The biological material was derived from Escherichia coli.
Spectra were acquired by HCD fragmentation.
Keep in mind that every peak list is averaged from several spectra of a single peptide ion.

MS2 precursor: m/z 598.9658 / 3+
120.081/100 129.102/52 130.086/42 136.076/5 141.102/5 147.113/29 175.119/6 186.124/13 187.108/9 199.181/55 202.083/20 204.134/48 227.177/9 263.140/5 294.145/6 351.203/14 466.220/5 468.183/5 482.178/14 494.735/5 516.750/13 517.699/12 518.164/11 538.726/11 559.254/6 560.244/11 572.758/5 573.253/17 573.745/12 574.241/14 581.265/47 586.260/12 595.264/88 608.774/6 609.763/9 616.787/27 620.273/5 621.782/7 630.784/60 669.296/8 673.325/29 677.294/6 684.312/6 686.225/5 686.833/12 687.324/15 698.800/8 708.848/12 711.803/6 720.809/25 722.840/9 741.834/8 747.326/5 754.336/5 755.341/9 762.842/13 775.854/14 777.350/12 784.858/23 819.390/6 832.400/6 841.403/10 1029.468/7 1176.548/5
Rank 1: LLSNFFAQTEALAFGK plus a potassium ion in place of a proton (+37.956 Da), site not determined, 90%
Species: Escherichia coli
Annotated peaks:
- 147.113: y1 +K
- 204.134: y2 +G
- 351.203: y3 +F
- 784.858: y14++
- 841.403: y15++ +L
- 227.177: b2 +LL
- 129.102: y1-H2O
- 130.086: y1-NH3
- 186.124: y2-H2O
- 187.108: y2-NH3
- 755.341: y7-H2O
- 775.854: y14-H2O++
- 832.400: y15-H2O++
- 199.181: a2
- 120.081: imm(F)